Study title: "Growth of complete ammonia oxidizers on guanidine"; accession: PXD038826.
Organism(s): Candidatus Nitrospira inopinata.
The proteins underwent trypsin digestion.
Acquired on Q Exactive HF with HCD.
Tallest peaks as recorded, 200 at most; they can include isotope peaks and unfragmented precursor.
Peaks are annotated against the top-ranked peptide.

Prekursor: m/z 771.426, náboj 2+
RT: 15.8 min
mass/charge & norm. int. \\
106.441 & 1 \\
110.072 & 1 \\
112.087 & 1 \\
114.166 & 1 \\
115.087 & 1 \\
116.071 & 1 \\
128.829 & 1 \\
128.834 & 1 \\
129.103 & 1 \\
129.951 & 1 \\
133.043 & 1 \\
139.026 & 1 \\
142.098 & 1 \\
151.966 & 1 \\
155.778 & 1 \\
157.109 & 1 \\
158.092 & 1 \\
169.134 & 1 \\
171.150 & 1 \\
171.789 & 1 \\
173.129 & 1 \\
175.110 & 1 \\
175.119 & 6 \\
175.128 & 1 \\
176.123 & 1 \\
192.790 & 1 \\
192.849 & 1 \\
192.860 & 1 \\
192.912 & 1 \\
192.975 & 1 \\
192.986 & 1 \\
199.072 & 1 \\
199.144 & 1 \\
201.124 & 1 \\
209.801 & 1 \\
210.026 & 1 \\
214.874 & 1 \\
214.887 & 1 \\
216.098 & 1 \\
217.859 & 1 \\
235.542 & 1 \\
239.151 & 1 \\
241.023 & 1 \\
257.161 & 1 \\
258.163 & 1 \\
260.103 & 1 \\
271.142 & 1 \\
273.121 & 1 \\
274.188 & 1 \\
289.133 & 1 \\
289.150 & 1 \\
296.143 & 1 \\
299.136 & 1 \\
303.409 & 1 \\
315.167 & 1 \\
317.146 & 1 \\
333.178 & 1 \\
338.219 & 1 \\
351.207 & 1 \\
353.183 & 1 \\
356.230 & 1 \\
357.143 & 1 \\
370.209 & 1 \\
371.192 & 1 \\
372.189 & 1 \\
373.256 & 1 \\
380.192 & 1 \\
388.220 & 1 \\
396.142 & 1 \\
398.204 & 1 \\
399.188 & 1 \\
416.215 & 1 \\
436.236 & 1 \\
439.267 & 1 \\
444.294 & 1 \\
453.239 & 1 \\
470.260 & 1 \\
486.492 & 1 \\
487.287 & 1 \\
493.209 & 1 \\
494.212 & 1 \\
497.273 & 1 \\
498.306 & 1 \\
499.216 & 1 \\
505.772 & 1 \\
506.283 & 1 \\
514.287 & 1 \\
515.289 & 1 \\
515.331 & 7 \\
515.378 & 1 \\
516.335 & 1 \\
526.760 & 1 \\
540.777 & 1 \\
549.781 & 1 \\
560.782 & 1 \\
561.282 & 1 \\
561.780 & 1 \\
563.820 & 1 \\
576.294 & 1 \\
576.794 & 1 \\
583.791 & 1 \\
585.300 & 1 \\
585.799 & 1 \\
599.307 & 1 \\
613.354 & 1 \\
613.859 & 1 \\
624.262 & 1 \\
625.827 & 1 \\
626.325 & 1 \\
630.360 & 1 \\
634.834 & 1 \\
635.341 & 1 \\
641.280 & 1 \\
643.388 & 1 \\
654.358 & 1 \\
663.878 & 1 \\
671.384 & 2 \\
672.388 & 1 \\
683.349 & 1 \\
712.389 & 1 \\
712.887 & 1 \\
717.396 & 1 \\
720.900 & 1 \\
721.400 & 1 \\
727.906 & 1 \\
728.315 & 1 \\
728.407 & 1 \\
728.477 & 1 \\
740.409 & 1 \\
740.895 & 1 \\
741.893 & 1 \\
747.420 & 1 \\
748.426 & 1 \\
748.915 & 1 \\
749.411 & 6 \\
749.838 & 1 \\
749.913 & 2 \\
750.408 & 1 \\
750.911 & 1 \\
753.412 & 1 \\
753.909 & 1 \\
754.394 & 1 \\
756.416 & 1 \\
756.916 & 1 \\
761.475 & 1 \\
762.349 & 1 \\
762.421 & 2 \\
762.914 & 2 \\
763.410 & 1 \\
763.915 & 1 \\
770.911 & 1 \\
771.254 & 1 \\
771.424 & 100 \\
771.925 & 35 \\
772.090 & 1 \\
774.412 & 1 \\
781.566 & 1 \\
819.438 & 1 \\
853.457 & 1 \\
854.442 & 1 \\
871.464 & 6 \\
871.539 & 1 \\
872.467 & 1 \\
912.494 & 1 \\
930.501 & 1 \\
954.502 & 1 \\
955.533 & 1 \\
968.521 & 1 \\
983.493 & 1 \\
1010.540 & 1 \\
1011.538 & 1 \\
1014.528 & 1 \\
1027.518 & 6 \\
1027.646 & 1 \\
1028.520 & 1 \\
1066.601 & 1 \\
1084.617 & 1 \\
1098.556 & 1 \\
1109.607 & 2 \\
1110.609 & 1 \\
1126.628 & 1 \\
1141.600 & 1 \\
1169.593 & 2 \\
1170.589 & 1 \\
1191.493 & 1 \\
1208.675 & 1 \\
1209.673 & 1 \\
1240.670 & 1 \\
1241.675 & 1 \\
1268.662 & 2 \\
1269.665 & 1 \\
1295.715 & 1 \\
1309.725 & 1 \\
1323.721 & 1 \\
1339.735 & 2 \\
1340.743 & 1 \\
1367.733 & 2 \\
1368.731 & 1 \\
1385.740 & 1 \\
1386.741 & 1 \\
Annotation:
ion	m/z
Imm-R-NH3	112.087
y1-H2O	157.109
y1-NH3	158.092
VV-CO internal	171.150
TV-CO internal	173.129
y1	175.119
y1 iso1	176.123
b2-NH3	199.072
VV internal	199.144
TV internal	201.124
b2	216.098
y2-NH3	257.161
y2-NH3 iso1	258.163
y2	274.188
a3	289.150
b3-H2O	299.136
NTV internal	315.167
b3	317.146
y3-NH3	356.230
PGSD internal	357.143
y3	373.256
a4	388.220
b4-H2O	398.204
b4-NH3	399.188
b4	416.215
y9(2+)	436.236
y4	444.294
b5-H2O	497.273
y5-NH3	498.306
PGSDAA internal	499.216
y10-NH3(2+)	505.772
y10(2+)	514.287
y5	515.331
y5 iso1	516.335
b11-H2O(2+)	540.777
b11(2+)	549.781
y11(2+)	563.820
b12-H2O(2+)	576.294
b12-H2O(2+) iso1	576.794
b12(2+)	585.300
b12(2+) iso1	585.799
y12(2+)	613.354
y12(2+) iso1	613.859
b13-H2O(2+)	625.827
b13-NH3(2+)	626.325
y6	630.360
b13(2+)	634.834
b13(2+) iso1	635.341
a6	643.388
b6-NH3	654.358
y13(2+)	663.878
b6	671.384
b6 iso1	672.388
y14-NH3(2+)	712.389
y14-NH3(2+) iso1	712.887
y7	717.396
y14(2+)	720.900
y14(2+) iso1	721.400
precursor-H2O(2+)	762.421
precursor-NH3(2+)	762.914
precursor-NH3(2+) iso1	763.410
precursor-NH3(2+) iso2	763.915
precursor(2+)	771.424
precursor(2+) iso1	771.925
y8	774.412
y9-H2O	853.457
y9-NH3	854.442
y9	871.464
y9 iso1	872.467
b9	912.494
y10-NH3	1010.540
y10-NH3 iso1	1011.538
b10	1027.518
b10 iso1	1028.520
b11	1098.556
y11-NH3	1109.607
y11-NH3 iso1	1110.609
y11	1126.628
a12	1141.600
b12	1169.593
b12 iso1	1170.589
y12-NH3	1208.675
y12-NH3 iso1	1209.673
a13	1240.670
a13 iso1	1241.675
b13	1268.662
b13 iso1	1269.665
y13-NH3	1309.725
a14	1339.735
a14 iso1	1340.743
b14	1367.733
b14 iso1	1368.731
Rank 1: TNTVVRPGSDAAVVR (0.99)
PTMs: none
Bond coverage: 14 of 14
Neutral mass: 1540.837 Da